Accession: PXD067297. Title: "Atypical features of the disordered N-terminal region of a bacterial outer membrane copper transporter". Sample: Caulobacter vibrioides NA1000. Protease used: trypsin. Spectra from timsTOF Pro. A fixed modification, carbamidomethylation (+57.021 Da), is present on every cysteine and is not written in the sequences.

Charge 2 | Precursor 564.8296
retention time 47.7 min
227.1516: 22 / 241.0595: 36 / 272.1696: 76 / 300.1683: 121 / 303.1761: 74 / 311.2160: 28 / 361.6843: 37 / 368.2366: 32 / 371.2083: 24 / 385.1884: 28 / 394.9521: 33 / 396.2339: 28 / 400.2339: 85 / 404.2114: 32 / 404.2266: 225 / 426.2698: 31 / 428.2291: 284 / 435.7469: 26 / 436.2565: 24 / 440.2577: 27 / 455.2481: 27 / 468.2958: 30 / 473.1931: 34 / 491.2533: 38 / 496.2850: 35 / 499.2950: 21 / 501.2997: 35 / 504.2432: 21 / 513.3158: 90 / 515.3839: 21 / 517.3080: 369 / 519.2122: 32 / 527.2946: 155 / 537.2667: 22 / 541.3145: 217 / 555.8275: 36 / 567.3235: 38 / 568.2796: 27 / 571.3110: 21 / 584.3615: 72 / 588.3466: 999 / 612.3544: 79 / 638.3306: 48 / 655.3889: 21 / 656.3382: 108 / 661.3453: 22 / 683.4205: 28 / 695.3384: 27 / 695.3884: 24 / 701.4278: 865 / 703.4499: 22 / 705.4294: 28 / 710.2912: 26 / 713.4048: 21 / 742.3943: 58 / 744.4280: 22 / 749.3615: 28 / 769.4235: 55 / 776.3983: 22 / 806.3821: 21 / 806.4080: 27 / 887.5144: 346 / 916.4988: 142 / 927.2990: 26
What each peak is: 303.1761 y3; 404.2266 y4; 517.3080 y5; 588.3466 y6; 701.4278 y7; 887.5144 y8; 428.2291 b4; 541.3145 b5; 612.3544 b6; 499.2950 y5-H2O; 571.3110 y6-NH3; 683.4205 y7-H2O; 435.7469 y8-NH3²⁺; 400.2339 a4; 513.3158 a5; 555.8275 parent-H2O²⁺; 300.1683 LW internal; 371.2083 WLA internal
Interpretation: AGLWLALTGAR
Probability: 0.99
Calculated mass: 1127.6451 Da | Mass error: -0.4 ppm | Backbone bonds with an ion: 6 of 10 | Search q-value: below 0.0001 | Protein's organism: Caulobacter vibrioides